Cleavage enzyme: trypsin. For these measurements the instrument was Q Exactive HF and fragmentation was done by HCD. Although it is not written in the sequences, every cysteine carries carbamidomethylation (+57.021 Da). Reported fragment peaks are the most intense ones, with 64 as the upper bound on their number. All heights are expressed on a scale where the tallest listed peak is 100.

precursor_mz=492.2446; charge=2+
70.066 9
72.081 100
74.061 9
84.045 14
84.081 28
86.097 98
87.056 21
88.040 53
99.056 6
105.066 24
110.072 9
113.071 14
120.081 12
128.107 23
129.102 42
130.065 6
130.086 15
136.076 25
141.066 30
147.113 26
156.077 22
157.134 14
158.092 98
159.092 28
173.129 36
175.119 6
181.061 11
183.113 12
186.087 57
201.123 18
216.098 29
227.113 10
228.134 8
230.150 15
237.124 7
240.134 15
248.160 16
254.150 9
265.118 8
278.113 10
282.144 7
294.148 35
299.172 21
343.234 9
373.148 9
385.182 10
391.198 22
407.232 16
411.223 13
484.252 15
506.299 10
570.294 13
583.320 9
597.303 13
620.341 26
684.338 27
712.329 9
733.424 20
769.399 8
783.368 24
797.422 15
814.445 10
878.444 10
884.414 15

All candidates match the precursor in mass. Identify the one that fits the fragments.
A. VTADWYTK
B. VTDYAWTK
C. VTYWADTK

Candidate A, VTADWYTK. b and y ions matched in the spectrum: 8 for A, 5 for B and 5 for C.

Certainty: 0.99
Peaks accounted for: 72.081 immonium V, 74.061 immonium T, 84.081 immonium K-NH3, 88.040 immonium D, 129.102 y1-H2O, 130.086 y1-NH3, 136.076 immonium Y, 147.113 y1, 159.092 immonium W, 173.129 a2, 183.113 b2-H2O, 201.123 b2, 230.150 y2-H2O, 248.160 y2, 254.150 b3-H2O, 373.148 int(ADW), 411.223 y3, 597.303 y4, 712.329 y5, 783.368 y6, 884.414 y7
Apparently also in the isolation window: NAINYLM[Oxidation]K (2+, m/z 491.75): 186.087 b2, 294.148 y2, 299.172 b3, 407.232 y3, 570.294 y4, 684.338 y5, 797.422 y6